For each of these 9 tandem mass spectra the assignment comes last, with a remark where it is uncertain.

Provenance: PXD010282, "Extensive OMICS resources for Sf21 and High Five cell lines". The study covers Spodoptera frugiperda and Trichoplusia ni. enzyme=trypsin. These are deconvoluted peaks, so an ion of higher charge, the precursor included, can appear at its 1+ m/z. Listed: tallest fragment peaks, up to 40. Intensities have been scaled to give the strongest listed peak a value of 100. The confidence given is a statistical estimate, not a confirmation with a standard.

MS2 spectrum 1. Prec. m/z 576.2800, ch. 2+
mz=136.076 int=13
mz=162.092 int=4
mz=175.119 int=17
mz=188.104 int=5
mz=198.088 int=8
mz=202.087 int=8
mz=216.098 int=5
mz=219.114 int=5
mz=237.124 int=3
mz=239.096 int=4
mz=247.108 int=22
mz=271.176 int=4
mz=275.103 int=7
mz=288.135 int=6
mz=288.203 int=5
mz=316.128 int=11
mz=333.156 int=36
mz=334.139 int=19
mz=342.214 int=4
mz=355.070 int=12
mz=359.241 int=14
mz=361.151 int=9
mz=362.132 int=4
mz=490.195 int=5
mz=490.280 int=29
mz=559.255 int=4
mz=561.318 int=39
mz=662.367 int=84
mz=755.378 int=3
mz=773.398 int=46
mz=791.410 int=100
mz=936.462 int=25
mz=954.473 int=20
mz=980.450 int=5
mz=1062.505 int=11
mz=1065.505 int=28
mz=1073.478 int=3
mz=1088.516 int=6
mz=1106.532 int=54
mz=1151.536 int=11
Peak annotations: y6 662.367, y7 773.398, y5 561.318, y4 490.280, y8 936.462, internal YE(-18.01)-CO 247.108, y1 175.119, y3 359.241, immonium Y 136.076, b3-H2O 361.151, b2-H2O 198.088, internal YE(-18.01) 275.103, a2 188.104, b2 216.098, b4 490.195, y2 288.203, y2-NH3 271.176, b3-NH3 362.132, y3-NH3 342.214
Rank 1: NTYE(-18.01)TAMAIR
Confidence: 0.80
Alternative assignments: NT(-18.01)YETAMAIR (confidence 0.05)
Observed mass: 1150.545 Da

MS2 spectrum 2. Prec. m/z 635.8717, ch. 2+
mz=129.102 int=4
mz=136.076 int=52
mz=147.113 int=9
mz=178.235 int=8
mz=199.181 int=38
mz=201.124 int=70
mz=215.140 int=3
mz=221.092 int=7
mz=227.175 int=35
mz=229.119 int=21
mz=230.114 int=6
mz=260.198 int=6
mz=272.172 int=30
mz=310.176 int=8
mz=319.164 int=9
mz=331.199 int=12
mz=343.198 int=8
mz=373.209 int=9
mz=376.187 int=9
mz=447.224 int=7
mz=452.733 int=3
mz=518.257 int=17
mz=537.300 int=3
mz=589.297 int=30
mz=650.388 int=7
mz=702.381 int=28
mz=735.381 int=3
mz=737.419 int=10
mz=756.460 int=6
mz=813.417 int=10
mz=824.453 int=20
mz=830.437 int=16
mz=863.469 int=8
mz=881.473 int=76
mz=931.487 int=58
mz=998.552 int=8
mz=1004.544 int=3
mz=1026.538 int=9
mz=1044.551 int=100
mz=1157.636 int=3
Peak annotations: y10 1044.551, y9 931.487, a2 199.181, b2 227.175, y6 589.297, y7 702.381, y5 518.257, y8 830.437, y8-NH3 813.417, y3 319.164, y1 147.113, y10-H2O 1026.538, internal LTQ 343.198, y4 447.224, internal TQ 230.114, y1-H2O 129.102, internal LT 215.140, y11 1157.636
Rank 1: LLLTQIAAQGDK
Confidence: 0.99
Alternative assignments: none
Observed mass: 1269.729 Da
Order not fixed by the main ion series: G10-D11

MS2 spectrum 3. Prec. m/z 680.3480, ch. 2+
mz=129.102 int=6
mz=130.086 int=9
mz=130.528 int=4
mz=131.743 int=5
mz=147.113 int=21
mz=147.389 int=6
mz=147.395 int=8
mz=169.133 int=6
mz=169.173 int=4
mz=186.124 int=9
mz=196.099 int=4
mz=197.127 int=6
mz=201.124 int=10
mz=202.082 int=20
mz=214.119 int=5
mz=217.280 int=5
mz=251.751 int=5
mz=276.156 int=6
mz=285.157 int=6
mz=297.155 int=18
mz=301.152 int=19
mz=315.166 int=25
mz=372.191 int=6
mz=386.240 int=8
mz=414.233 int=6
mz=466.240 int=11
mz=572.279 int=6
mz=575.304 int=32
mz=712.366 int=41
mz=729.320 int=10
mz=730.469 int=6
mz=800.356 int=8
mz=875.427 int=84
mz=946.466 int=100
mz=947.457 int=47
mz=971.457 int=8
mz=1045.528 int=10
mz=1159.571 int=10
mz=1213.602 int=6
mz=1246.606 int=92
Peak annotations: y8 946.466, y11 1246.606, y7 875.427, y6 712.366, y5 575.304, b3 315.166, y1 147.113, internal SN 202.082, internal SNV 301.152, b3-H2O 297.155, y10 1159.571, y9 1045.528, b2 201.124, internal NV-CO 186.124, y1-NH3 130.086, b9 971.457, a4 386.240, b11 1213.602, internal SNVA 372.191, internal NVA 285.157, b4 414.233, y1-H2O 129.102, y2 276.156, internal NV 214.119
Rank 1: ISNVAYHGELEK
Confidence: 0.99
Alternative assignments: none
Observed mass: 1358.681 Da
Order not fixed by the main ion series: G8-E9

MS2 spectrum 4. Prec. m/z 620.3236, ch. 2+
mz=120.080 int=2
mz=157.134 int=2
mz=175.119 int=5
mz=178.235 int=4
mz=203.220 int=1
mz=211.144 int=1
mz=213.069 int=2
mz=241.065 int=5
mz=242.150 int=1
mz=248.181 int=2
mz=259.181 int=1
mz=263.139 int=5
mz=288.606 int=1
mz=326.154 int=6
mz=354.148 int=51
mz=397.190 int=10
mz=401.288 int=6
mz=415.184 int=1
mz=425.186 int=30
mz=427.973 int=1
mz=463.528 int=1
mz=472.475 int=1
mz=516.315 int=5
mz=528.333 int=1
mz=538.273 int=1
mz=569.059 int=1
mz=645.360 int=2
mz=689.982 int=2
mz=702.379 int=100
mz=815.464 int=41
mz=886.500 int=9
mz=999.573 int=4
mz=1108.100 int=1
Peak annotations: y6 702.379, b3 354.148, y7 815.464, b4 425.186, a4 397.190, y8 886.500, a3 326.154, y3 401.288, b2 241.065, y1 175.119, y4 516.315, a2 213.069, y5 645.360, b5 538.273, internal AIG 242.150, internal IGED 415.184, internal PL 211.144
Rank 1: C(+39.99)PLAIGEDLLR
Confidence: 0.75
Alternative assignments: none
Observed mass: 1238.633 Da

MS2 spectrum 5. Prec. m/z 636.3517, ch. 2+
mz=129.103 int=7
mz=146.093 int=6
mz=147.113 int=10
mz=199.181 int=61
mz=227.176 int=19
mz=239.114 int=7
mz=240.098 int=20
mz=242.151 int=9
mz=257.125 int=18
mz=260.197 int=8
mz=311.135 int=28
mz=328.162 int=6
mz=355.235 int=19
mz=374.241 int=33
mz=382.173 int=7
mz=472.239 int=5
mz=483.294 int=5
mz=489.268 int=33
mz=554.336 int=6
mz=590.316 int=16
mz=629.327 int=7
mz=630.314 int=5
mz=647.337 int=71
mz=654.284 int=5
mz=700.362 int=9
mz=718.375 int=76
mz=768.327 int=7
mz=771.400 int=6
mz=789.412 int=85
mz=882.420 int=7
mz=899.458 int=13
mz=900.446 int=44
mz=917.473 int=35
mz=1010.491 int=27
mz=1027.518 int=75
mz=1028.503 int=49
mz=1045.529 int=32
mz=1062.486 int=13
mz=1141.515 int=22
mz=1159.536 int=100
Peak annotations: y8 789.412, y7 718.375, y10-H2O 1027.518, y6 647.337, a2 199.181, y10-NH3 1028.503, y9-NH3 900.446, y9 917.473, y3 374.241, y4 489.268, y10 1045.529, b2 227.176, b3 355.235, internal QQ 257.125, y5 590.316, y9-H2O 899.458, y1 147.113, y7-H2O 700.362, internal IQ 242.151, y2 260.197, y6-H2O 629.327, y1-H2O 129.103, internal QQA 328.162, b5 554.336, y8-H2O 771.400, b4 483.294, y4-NH3 472.239, y6-NH3 630.314
Rank 1: LIQQAAGTN(+0.98)NLK
Confidence: 0.95
Alternative assignments: none
Observed mass: 1270.689 Da
Order not fixed by the main ion series: none

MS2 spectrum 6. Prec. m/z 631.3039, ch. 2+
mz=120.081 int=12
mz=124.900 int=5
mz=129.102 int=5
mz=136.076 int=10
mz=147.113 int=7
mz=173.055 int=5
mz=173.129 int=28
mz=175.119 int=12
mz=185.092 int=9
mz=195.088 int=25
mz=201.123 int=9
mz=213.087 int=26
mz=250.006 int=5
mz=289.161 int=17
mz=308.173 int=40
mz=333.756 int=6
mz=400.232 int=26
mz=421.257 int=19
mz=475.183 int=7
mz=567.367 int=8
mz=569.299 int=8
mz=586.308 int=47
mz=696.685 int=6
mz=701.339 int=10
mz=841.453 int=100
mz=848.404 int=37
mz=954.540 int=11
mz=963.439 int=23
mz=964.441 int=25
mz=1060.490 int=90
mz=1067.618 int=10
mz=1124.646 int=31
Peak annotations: y8 1060.490, y4 586.308, y6 848.404, a2 173.129, y3 400.232, internal PD 213.087, y7 iso1 964.441, y7 963.439, y1 175.119, immonium F 120.081, y5 701.339, internal PD-CO 185.092, b2 201.123, internal PDFD 475.183
Rank 1: SIPDFDWPQR picked at isotope +1
Confidence: 0.99
Alternative assignments: none
Observed mass: 1260.593 Da (M+1 peak)
Order not fixed by the main ion series: S1-I2, P8-Q9

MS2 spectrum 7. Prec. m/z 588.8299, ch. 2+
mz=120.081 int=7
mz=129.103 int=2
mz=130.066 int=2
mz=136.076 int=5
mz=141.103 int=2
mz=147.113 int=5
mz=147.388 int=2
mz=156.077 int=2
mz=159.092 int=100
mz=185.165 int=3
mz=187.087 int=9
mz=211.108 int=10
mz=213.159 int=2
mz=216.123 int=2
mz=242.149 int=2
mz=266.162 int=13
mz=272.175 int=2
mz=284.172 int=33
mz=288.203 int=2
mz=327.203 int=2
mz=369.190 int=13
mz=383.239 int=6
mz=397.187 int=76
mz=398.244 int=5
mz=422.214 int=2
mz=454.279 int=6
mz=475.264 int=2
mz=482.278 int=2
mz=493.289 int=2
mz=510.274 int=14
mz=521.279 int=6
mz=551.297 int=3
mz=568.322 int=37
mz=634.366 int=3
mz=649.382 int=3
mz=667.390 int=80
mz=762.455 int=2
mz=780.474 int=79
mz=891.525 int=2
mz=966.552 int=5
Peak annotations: immonium W 159.092, y6 667.390, y7 780.474, b3 397.187, y5 568.322, y2 284.172, b4 510.274, y2-H2O 266.162, a3 369.190, b2 211.108, y3 383.239, y4 454.279, y8 966.552, y1 147.113, internal IVNA 398.244, y5-NH3 551.297, internal IV-CO 185.165, y1-H2O 129.103, internal NAVH 422.214, internal IVN 327.203, internal IV 213.159, a4 482.278, y8-NH3 2+ 475.264
Rank 1: IN(-17.03)WIVNAVHK
Confidence: 0.75
Alternative assignments: none
Observed mass: 1175.645 Da

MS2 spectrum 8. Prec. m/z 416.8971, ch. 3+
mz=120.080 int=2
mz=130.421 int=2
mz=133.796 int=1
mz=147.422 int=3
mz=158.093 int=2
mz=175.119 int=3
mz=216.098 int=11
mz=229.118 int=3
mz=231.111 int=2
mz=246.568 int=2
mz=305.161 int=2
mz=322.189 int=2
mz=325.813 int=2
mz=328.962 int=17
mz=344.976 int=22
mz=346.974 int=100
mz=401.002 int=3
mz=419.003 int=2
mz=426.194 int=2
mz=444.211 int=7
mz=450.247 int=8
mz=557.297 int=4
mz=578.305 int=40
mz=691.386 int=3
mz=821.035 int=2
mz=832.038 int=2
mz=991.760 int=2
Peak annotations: y5 578.305, b2 216.098, y3 450.247, b4 444.211, b5 557.297, y1 175.119, y6 691.386, b4-H2O 426.194, y2 322.189, y2-NH3 305.161, y1-NH3 158.093, immonium F 120.080
Rank 1: SQLDLLGAQFR picked at isotope +1
Confidence: 0.99
Alternative assignments: none
Observed mass: 1247.669 Da (M+1 peak)
Order not fixed by the main ion series: S1-Q2, L3-D4, G7-A8

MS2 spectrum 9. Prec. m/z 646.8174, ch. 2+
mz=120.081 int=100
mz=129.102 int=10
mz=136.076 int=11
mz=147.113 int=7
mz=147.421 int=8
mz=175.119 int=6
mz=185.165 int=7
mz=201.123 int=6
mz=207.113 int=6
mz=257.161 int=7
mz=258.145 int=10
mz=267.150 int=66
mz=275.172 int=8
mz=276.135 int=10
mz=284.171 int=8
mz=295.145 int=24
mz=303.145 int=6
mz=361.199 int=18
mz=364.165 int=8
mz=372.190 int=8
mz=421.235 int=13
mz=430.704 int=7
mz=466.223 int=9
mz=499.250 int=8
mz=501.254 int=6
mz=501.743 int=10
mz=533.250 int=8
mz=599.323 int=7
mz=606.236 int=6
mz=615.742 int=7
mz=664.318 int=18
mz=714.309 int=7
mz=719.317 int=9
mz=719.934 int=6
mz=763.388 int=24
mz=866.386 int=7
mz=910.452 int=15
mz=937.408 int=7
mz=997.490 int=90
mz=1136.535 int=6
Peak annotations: immonium F 120.081, y8 997.490, a2 267.150, b2 295.145, y6 763.388, y5 664.318, y7 910.452, y3 421.235, y1-H2O 129.102, y2 284.171, y4-NH3 533.250, y8 2+ 499.250, b3-H2O 364.165, y1 147.113
Rank 1: FFSFVNEHHK picked at isotope +1
Confidence: 0.99
Alternative assignments: none
Observed mass: 1291.620 Da (M+1 peak)
Order not fixed by the main ion series: N6-E7